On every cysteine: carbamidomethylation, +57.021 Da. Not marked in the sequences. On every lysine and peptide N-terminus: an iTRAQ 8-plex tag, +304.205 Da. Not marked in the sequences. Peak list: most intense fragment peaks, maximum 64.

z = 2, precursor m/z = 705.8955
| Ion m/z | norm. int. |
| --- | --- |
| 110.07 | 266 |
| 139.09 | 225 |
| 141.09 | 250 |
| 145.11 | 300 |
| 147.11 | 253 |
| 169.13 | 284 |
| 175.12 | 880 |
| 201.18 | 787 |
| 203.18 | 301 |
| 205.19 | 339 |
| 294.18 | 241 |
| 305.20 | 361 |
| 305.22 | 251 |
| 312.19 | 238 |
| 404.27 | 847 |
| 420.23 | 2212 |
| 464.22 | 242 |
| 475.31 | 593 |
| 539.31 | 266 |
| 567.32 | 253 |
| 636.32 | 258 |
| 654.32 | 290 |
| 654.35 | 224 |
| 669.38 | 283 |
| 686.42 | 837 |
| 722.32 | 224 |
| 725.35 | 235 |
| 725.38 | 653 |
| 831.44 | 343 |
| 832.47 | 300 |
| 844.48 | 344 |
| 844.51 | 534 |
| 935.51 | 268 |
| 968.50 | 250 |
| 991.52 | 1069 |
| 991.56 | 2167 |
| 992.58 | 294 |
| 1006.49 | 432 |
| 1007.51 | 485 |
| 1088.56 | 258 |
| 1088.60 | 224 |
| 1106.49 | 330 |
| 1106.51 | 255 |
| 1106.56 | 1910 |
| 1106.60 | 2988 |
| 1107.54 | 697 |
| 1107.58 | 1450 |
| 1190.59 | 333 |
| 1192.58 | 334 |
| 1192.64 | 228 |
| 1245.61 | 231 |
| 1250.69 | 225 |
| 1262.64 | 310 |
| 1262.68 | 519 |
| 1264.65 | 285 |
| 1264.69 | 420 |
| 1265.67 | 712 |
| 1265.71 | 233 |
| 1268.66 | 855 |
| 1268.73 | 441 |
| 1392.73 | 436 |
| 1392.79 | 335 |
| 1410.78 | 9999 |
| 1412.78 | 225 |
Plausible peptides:
* DFSAPLTISR 99%
Elemental formula: C56[13C]7H103N16[15N]O19; Monoisotopic mass: 1409.7821 Da; Error: -4.0 ppm; Bonds covered: 6 of 9; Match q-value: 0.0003; Protein match: PDZ and LIM domain protein 4 (PDLIM4, A0ABI7ZDX7); Location: 22-31; Precursor neutral mass: 1409.776 Da; Stretches of unproven order: P5-L6, T7-S9
Fragment matches:
p+ 1410.78
b1+ 420.23
y9+ 991.56
y1+ 175.12
y6+ 686.42
b4+ 725.38
y8+ 844.48
y6-NH3+ 669.38
b6+ 935.51
a2+ 539.31
b3-H2O+ 636.32
b2+ 567.32
int PLT-H2O 294.18
int PLT 312.19
b3+ 654.35

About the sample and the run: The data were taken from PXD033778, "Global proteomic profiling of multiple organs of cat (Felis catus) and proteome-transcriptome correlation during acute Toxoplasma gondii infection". Origin (species): Felis catus. Sample conditions: time: 7 days post-infection. Enzyme: trypsin. Instrument used: TripleTOF 5600.